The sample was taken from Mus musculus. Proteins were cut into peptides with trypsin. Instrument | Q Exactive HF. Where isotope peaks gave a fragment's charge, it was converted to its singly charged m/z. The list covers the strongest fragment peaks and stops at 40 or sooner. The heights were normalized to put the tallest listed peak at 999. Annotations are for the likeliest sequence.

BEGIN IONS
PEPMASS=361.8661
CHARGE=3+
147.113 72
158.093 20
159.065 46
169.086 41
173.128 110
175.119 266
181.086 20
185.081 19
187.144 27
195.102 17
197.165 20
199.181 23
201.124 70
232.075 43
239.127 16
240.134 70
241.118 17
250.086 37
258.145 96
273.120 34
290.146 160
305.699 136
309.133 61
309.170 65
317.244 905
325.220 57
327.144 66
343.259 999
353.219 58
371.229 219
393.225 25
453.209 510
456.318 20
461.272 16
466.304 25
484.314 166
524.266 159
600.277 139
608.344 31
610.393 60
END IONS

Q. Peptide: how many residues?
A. Number of residues: 8.

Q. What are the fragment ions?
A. 175.119 -> y1, 290.146 -> y2, 453.209 -> y3, 600.277 -> y4, 258.145 -> b2, 371.229 -> b3, 484.314 -> b4, 158.093 -> y1-NH3, 273.120 -> y2-NH3, 240.134 -> b2-H2O, 241.118 -> b2-NH3, 353.219 -> b3-H2O, 466.304 -> b4-H2O, 456.318 -> a4

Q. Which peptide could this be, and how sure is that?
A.
1) KEILFYDR (0.99)

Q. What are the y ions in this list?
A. y1, y2, y3 and y4.

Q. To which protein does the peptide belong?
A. RNA cytosine C(5)-methyltransferase NSUN2 (Nsun2, Q1HFZ0), residues 257 to 264.

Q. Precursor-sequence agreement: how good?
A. The m/z should be 361.8660 in theory, so the error is +0.4 ppm.